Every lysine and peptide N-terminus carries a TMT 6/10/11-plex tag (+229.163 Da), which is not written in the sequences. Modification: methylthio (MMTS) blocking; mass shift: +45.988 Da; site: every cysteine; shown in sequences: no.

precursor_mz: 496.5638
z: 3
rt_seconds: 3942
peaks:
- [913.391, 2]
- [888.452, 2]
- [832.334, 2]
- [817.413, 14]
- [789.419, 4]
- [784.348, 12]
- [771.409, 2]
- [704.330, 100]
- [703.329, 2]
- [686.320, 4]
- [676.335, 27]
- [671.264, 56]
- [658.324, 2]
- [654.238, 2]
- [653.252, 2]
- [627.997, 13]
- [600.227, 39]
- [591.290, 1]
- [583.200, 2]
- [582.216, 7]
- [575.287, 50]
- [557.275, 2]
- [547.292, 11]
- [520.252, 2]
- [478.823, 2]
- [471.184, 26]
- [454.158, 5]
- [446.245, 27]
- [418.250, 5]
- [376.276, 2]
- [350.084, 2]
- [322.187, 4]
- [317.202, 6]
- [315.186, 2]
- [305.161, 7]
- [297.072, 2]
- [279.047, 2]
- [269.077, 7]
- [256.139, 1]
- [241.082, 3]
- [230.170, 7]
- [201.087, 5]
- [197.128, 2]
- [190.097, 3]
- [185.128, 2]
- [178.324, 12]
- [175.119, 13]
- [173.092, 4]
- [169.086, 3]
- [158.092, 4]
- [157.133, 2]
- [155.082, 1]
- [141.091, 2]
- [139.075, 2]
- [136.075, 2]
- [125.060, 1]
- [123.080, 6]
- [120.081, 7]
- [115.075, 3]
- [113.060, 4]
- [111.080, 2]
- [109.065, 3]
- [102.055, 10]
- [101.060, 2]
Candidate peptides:
- SEEELAECFR | 99%
Monoisotopic mass: 1486.6635 Da | Precursor mass error: +4.1 ppm | Matched intensity: 86% | Protein: Troponin C, skeletal muscle (Tnnc2, P20801) | Location: 92-101 | Organism: Mus musculus | Measured neutral mass: 1486.670 Da | Order not fixed by the main ion series: none
Identified fragments: {"704.330": "b4", "671.264": "y5", "575.287": "b3", "600.227": "y4", "446.245": "b2", "676.335": "a4", "471.184": "y3", "817.413": "b5", "175.119": "y1", "784.348": "y6", "547.292": "a3", "102.055": "immonium E", "230.170": "cleaved tag", "120.081": "immonium F", "582.216": "y4-H2O", "305.161": "y2-NH3", "269.077": "internal-CF-CO", "317.202": "b1", "201.087": "internal-AE", "418.250": "a2", "454.158": "y3-NH3", "322.187": "y2", "789.419": "a5", "173.092": "internal-AE-CO", "686.320": "b4-H2O", "158.092": "y1-NH3", "350.084": "internal-AEC", "583.200": "y4-NH3", "653.252": "y5-H2O", "297.072": "internal-CF", "913.391": "y7", "888.452": "b6", "157.133": "internal-LA-CO", "654.238": "y5-NH3", "185.128": "internal-LA", "279.047": "internal-EC", "557.275": "b3-H2O"}

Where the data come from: This sample is of Mus musculus origin. Experimental condition: strain: C57BL/6J; material: quadriceps muscle; extract: TiO2 phosphopeptide enrichment (acetyl-lysine flow-through); sex: male; mixed groups: young, aged, aged + Corylin, pooled reference. Digestion enzyme: trypsin. Spectra were acquired on Orbitrap Fusion Lumos.